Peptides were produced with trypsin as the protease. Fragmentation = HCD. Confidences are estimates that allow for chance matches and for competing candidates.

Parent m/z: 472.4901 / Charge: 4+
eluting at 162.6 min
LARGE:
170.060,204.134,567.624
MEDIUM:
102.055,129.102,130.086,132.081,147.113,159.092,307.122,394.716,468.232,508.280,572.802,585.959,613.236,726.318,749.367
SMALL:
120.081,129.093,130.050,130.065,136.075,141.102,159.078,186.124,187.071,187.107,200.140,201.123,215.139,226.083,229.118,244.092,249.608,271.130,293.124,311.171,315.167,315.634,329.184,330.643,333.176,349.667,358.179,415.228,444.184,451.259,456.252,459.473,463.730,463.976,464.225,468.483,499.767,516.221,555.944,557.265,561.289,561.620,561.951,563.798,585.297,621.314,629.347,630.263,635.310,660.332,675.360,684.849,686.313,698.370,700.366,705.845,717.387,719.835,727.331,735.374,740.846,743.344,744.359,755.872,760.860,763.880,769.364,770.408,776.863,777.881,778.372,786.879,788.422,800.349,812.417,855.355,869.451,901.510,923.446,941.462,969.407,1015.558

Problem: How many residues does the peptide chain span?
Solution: Peptide length = 16 residues.

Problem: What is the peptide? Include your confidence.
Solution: WGRDDIENIAREVEGK [0.99]

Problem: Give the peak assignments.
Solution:
m/z 102.055: imm. E
m/z 129.102: y1-H2O
m/z 130.086: y1-NH3
m/z 147.113: y1
m/z 159.078: internal-EG-CO
m/z 159.092: imm. W
m/z 186.124: y2-H2O
m/z 187.071: internal-EG
m/z 187.107: y2-NH3
m/z 201.123: internal-DI-CO
m/z 204.134: y2
m/z 226.083: internal-EN-H2O
m/z 229.118: internal-DI
m/z 244.092: internal-EN
m/z 249.608: b4-NH3^2+
m/z 307.122: b5-NH3^2+
m/z 315.167: y3-H2O
m/z 315.634: b5^2+
m/z 333.176: y3
m/z 394.716: y7^2+
m/z 444.184: internal-GRDD
m/z 451.259: y8^2+
m/z 468.232: precursor-NH3^4+
m/z 468.483: precursor-NH3^4+ isotope
m/z 499.767: y9-NH3^2+
m/z 508.280: y9^2+
m/z 561.289: y5
m/z 563.798: y10-H2O^2+
m/z 567.624: y15^3+
m/z 572.802: y10^2+
m/z 613.236: b5-NH3
m/z 629.347: y11^2+
m/z 630.263: b5
m/z 700.366: y6-NH3
m/z 717.387: y6
m/z 719.835: b12-NH3^2+
m/z 726.318: b6-NH3
m/z 735.374: y13-H2O^2+
m/z 743.344: b6
m/z 744.359: y13^2+
m/z 769.364: b13-NH3^2+
m/z 770.408: y7-H2O
m/z 777.881: b13^2+
m/z 788.422: y7
m/z 855.355: b7-NH3
m/z 901.510: y8
m/z 969.407: b8-NH3
m/z 1015.558: y9

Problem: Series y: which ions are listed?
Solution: y1, y2, y3, y5, y6, y7, y8, y9, y10, y11, y13 and y15.

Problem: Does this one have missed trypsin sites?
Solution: The chain stayed uncut after R3 and R11, which makes 2.

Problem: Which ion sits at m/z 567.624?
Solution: The ion observed at m/z 567.624 is y15^3+. It represents the last 15 residues (GRDDIENIAREVEGK), charge 3+.